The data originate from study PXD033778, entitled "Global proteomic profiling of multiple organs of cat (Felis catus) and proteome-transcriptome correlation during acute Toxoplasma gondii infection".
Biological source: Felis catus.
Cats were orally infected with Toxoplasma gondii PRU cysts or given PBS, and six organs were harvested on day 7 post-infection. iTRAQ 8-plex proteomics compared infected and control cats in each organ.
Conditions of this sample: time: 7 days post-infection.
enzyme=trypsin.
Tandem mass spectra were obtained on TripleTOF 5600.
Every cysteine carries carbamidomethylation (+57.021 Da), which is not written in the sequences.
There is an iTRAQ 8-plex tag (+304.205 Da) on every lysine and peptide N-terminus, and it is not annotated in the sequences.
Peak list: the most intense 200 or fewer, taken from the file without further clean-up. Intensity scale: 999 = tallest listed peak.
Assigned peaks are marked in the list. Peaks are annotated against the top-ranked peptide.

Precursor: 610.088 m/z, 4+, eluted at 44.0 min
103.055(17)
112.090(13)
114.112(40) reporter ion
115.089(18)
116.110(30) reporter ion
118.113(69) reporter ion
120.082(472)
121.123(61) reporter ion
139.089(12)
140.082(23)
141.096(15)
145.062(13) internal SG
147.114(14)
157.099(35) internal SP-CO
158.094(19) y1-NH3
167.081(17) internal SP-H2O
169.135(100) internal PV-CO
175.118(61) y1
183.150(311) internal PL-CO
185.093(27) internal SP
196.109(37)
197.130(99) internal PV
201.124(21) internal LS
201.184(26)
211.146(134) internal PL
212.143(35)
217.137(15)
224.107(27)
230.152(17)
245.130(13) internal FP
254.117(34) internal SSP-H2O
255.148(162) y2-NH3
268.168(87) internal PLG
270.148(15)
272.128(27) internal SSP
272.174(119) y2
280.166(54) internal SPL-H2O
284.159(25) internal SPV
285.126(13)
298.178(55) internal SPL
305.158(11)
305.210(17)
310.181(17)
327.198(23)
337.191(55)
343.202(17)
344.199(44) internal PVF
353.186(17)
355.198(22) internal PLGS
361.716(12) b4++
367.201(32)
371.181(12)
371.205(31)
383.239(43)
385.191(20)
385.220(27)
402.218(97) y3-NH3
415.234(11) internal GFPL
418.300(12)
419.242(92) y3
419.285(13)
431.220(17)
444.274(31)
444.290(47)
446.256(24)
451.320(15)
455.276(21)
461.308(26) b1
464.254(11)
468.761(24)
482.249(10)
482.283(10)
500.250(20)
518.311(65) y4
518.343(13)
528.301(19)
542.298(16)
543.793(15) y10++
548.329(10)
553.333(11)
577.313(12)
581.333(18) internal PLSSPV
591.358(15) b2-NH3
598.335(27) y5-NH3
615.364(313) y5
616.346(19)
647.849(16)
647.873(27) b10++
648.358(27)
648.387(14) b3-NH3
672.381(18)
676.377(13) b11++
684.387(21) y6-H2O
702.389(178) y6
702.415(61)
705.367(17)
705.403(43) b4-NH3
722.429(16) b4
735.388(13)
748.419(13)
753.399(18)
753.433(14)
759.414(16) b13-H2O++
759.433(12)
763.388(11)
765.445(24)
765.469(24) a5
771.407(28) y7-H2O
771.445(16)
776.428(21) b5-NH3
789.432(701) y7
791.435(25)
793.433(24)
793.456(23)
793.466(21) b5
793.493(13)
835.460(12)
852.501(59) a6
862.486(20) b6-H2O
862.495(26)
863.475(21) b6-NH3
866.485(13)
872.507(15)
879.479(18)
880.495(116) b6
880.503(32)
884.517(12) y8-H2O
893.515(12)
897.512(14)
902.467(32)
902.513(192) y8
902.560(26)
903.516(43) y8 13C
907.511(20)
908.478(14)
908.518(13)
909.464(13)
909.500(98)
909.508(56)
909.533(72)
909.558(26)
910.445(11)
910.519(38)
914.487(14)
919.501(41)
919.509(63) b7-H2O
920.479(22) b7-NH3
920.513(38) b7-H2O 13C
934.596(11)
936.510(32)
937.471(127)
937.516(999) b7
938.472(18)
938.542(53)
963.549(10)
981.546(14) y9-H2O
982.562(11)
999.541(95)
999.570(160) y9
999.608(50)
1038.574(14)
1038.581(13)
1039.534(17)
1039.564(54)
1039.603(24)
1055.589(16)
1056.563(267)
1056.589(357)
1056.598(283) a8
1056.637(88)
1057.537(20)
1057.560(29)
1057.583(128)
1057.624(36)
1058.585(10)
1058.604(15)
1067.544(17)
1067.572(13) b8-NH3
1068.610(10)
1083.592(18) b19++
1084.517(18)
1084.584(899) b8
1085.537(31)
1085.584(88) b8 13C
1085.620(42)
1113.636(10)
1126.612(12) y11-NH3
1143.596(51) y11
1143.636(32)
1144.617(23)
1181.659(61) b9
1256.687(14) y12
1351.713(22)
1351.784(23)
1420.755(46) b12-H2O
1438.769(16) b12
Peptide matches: {"RFGGASGFPLGSPLSSPVFPR": "secure"}
Modifications: only the fixed ones
Backbone bonds with an ion: 18 of 20
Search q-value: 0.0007
Protein match: Desmin (DES, A0ABI7XZW9)
Residues: 59-79
Taxon: Felis catus
Neutral mass: 2436.323 Da
Residues the ladder does not order: F2-G4